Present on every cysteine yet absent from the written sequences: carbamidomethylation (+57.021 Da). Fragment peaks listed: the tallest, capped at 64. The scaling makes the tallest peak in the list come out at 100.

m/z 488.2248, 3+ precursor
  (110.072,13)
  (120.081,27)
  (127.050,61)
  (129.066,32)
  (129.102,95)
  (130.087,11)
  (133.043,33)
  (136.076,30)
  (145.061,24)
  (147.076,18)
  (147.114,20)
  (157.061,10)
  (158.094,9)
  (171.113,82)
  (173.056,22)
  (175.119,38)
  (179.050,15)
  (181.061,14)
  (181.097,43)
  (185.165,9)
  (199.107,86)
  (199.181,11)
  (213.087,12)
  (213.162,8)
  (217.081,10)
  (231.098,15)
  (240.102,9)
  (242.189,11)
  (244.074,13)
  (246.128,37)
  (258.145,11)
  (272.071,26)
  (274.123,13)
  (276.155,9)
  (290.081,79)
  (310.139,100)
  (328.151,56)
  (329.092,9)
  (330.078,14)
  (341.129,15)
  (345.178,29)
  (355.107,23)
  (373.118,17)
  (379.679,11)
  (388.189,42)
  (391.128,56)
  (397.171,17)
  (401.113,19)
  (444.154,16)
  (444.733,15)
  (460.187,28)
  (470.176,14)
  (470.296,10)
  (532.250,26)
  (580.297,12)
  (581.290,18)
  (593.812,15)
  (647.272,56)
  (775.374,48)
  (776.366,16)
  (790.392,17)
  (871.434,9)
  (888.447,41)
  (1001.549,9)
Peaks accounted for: 175.119 [y1], 532.250 [y4], 647.272 [y5], 775.374 [y6], 388.189 [y6^2], 888.447 [y7], 444.733 [y7^2], 1001.549 [y8], 581.290 [y9^2], 173.056 [b2], 158.094 [y1-NH3], 379.679 [y6-NH3^2], 871.434 [y7-NH3], 145.061 [a2], 470.296 [int ILKD], 133.043 [C(cam) immonium]
Matches: {"GDECILKDNNER": "99%"}
PTMs: only the fixed ones | Precursor error: +0.5 ppm | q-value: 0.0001 | Measured neutral mass: 1461.653 Da

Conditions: The sample under study is from Homo sapiens. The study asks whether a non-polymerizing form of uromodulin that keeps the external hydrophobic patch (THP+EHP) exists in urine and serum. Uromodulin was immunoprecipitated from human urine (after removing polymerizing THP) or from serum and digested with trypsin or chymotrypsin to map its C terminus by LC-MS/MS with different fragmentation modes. The sample: material: urine; method: Orbitrap Exploris 480, FAIMS 3 compensation voltages, 180 min gradient. Digested with trypsin. Ion dissociation was performed by HCD.